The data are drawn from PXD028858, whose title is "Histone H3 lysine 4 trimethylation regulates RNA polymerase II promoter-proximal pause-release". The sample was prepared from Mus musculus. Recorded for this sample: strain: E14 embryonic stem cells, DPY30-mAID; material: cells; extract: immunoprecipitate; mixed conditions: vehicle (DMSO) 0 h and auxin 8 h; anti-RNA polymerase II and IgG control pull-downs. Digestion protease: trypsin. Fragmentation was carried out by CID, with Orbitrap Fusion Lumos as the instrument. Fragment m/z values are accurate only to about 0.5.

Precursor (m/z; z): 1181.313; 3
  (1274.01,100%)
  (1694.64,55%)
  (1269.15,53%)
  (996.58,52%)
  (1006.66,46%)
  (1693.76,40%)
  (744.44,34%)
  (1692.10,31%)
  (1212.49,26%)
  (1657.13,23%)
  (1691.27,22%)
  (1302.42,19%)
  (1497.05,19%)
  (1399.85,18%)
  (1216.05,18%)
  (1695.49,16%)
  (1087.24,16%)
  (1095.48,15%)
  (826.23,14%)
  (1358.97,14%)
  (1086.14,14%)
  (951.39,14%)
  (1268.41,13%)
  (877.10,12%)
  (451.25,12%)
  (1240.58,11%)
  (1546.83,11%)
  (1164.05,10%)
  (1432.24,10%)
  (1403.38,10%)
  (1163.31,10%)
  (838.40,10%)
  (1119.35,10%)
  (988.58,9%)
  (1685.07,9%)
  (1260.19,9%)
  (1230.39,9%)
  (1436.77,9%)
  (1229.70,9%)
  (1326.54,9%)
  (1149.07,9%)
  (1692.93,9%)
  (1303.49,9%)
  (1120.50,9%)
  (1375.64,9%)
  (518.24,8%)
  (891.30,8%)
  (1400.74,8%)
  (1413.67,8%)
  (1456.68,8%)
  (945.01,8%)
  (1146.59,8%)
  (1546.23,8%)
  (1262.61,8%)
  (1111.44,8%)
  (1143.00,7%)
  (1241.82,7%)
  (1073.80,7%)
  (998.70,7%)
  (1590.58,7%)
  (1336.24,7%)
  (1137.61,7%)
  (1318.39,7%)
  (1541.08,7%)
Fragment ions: 451.25 y(1), 518.24 b(2), 744.44 b(4), 877.10 b(14)++, 945.01 y(14)++, 988.58 b(6)-H2O, 996.58 y(6), 1006.66 b(6), 1111.44 y(7), 1212.49 y(20)++, 1216.05 b(20)++, 1262.61 y(8), 1269.15 y(21)++, 1274.01 b(21)++, 1302.42 b(22)++, 1326.54 y(22)++, 1358.97 b(23)++, 1375.64 y(9), 1399.85 y(23)++, 1432.24 b(24)++, 1456.68 y(24)++, 1497.05 b(25)++, 1546.23 b(26)++
Proposed peptides:
- [TMTpro]-NVLIFDLGGGTFDVSILTIEDGIFEVK[TMTpro], carrying a sodium ion in place of a proton (+21.982 Da) at an undetermined site (confidence 90%)